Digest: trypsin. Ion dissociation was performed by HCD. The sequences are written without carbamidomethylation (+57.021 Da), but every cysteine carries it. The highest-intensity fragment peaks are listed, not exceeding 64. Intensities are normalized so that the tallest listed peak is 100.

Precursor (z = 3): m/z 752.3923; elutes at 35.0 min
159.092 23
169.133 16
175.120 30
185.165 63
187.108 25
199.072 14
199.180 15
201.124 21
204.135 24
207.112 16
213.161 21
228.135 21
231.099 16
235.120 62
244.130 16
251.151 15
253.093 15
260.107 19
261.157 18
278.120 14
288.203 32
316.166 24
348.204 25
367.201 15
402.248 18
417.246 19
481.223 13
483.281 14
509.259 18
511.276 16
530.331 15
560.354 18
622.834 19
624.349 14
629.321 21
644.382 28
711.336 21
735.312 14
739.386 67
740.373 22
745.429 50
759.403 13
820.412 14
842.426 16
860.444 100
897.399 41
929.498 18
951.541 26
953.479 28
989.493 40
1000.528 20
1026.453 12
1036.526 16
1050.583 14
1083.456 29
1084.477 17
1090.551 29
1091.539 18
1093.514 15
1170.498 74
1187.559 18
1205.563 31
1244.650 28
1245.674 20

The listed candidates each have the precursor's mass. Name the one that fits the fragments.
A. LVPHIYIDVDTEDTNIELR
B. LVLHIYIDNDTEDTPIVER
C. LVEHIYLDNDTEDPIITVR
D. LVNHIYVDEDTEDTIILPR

Candidate A. For the b and y ions, the match counts are 14 for A, 2 for B, 2 for C and 2 for D.

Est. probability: 99%
What each peak is:
175.120  y1+ +R
288.203  y2+ +L
417.246  y3+ +E
530.331  y4+ +I
644.382  y5+ +N
745.429  y6+ +T
860.444  y7+ +D
989.493  y8+ +E
1090.551  y9+ +T
1205.563  y10+ +D
213.161  b2+ +LV
560.354  b5+ +PHI
951.541  b8+ +YID
1050.583  b9+ +V
842.426  y7-H2O+
1187.559  y10-H2O+
185.165  a2+
348.204  internal PHI
624.349  internal PHIYI